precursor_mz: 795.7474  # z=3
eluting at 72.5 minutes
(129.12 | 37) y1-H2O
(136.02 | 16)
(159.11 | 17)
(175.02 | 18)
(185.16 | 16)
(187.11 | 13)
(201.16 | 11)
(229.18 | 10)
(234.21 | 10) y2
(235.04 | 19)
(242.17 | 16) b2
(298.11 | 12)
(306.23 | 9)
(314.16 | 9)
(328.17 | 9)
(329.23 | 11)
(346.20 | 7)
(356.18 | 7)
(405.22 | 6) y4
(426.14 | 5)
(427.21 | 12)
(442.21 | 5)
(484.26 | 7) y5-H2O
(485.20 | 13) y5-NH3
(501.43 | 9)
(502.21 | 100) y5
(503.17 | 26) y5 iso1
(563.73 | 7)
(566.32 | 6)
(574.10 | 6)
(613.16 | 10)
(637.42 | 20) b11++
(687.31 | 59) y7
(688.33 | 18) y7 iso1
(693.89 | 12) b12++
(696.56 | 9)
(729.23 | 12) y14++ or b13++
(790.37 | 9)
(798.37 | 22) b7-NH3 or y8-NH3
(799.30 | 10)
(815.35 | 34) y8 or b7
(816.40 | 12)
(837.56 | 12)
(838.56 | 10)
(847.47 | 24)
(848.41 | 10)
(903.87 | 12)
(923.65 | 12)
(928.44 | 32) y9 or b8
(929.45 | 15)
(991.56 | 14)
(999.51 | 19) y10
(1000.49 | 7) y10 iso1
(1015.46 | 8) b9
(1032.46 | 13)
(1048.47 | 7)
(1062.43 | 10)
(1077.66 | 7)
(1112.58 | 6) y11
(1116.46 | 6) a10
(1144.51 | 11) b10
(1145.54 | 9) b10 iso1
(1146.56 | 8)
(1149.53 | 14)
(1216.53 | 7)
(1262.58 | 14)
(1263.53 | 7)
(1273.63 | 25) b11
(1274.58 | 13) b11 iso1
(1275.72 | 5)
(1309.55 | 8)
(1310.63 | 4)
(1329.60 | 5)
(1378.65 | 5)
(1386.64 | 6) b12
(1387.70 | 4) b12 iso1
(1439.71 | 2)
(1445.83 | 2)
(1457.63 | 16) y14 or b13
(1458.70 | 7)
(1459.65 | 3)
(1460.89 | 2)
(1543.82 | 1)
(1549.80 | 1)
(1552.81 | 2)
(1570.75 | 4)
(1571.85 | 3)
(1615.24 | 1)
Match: KLPAEEFLSEELALQGQPGNSK
Posterior probability: 0.99
Mods: none
Theoretical neutral mass: 2384.2224 Da
Error: -0.8 ppm
Matched intensity: 51%
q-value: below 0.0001
Protein's organism: Mus musculus
Neutral mass: 2384.220 Da

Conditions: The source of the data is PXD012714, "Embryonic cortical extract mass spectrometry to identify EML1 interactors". Taxon: Mus musculus. Sample details: strain: Swiss; material: embryonic cerebral cortex lysate; time: embryonic day 13.5; extract: Strep-Tactin pull-down, on-bead tryptic digest. Cleavage enzyme: trypsin. Fragment spectra were generated by HCD and measured on Orbitrap Fusion. Expect fragment mass errors of up to 0.5 m/z.